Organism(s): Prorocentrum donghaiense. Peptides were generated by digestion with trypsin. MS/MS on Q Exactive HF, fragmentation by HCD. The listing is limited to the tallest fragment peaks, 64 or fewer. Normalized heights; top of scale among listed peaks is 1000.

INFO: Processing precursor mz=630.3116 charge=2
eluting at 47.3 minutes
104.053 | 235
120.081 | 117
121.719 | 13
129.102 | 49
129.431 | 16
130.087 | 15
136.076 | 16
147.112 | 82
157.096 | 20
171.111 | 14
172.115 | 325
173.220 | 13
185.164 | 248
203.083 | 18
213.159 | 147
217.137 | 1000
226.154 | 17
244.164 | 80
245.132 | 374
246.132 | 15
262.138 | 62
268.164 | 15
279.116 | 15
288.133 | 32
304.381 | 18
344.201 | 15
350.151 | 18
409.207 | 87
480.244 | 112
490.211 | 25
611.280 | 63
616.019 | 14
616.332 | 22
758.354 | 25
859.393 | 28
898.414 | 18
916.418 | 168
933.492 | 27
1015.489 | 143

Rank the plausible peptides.
MLVGTFMAFDK
Reliability: 99%
Also possible: n/a

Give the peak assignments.
y1 147.11, y2 262.14, y3 409.21, y4 480.24, y5 611.28, y6 758.35, y7 859.39, y8 916.42, y9 1015.49, b2 245.13, b3 344.20, y1-H2O 129.10, y1-NH3 130.09, y8-H2O 898.41, a2 217.14, int. VG 157.10, int. LV-CO 185.16, int. MA 203.08, int. LV 213.16, int. FM 279.12, int. FMA 350.15, imm. M 104.05, imm. F 120.08, b2 isotope 246.13